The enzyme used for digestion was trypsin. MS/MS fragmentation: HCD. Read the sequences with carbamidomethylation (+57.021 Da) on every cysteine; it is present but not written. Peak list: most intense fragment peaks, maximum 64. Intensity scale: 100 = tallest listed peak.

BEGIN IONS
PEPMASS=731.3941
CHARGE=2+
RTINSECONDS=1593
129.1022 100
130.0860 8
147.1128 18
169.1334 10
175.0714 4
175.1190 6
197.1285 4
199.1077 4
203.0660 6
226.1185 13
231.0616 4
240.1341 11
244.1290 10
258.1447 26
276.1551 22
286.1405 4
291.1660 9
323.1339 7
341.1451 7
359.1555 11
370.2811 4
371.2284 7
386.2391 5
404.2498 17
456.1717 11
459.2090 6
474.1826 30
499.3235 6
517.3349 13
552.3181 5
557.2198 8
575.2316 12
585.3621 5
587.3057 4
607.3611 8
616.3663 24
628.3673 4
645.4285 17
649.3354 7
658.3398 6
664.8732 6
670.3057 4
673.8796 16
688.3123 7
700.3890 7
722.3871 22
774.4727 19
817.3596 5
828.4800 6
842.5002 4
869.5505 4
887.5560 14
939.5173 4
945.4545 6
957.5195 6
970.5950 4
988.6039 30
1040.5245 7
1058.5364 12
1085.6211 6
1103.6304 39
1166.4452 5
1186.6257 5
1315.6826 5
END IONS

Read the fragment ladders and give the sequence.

Given a precursor m/z of 731.3941 and a charge of 2+, the neutral mass equals 1460.774 Da.

y series, read from the C-terminus, beginning at water plus a proton (19.018):
y1 147.1128: +128.0950 = K
y2 276.1551: +129.0423 = E
y3 404.2498: +128.0947 = K
y4 517.3349: +113.0851 = L/I
y5 645.4285: +128.0936 = K
y6 774.4727: +129.0442 = E
y7 887.5560: +113.0833 = L/I
y8 988.6039: +101.0479 = T
y9 1103.6304: +115.0265 = D
From the final y ion to the whole peptide (MH+): 358.15 = a gap that this step does not resolve

The b ladder begins at 1.007 (a proton) and is read from the N-terminus:
b2 231.0616: +230.0543 = tentatively D + D
b3 359.1555: +128.0939 = K
b4 474.1826: +115.0271 = D
b5 575.2316: +101.0490 = T
b6 688.3123: +113.0807 = L/I
b7 817.3596: +129.0473 = E
b8 945.4545: +128.0949 = K
b9 1058.5364: +113.0819 = L/I
b10 1186.6257: +128.0893 = K
b11 1315.6826: +129.0569 = E
Taking water and the last b ion from MH+ leaves 128.09 = K

Putting the steps together: <230.0543>KDTLEKLKEK. This is not a full sequence. Read L as L or I.

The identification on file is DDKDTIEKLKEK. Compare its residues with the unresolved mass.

- DD: calculated 230.054, observed 230.0543
The peptide's calculated mass is 1460.772 Da.

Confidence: 0.99
Marked peaks:
y1-18 129.1022
y1-17 130.0860
y1 147.1128
a2 203.0660
b2 231.0616
int DK 244.1290
y2-18 258.1447
y2 276.1551
b3-18 341.1451
b3 359.1555
int KLK 370.2811
int IEK 371.2284
y3-18 386.2391
y3 404.2498
b4-18 456.1717
int DTIE 459.2090
b4 474.1826
y4-18 499.3235
y4 517.3349
y9^2+ 552.3181
b5-18 557.2198
b5 575.2316
y10-18^2+ 607.3611
y10^2+ 616.3663
y5 645.4285
b11-18^2+ 649.3354
b11^2+ 658.3398
y11-18^2+ 664.8732
b6-18 670.3057
y11^2+ 673.8796
b6 688.3123
precursor-18^2+ 722.3871
y6 774.4727
b7 817.3596
y7-18 869.5505
y7 887.5560
b8 945.4545
y8-18 970.5950
y8 988.6039
b9-18 1040.5245
b9 1058.5364
y9-18 1085.6211
y9 1103.6304
b10 1186.6257
b11 1315.6826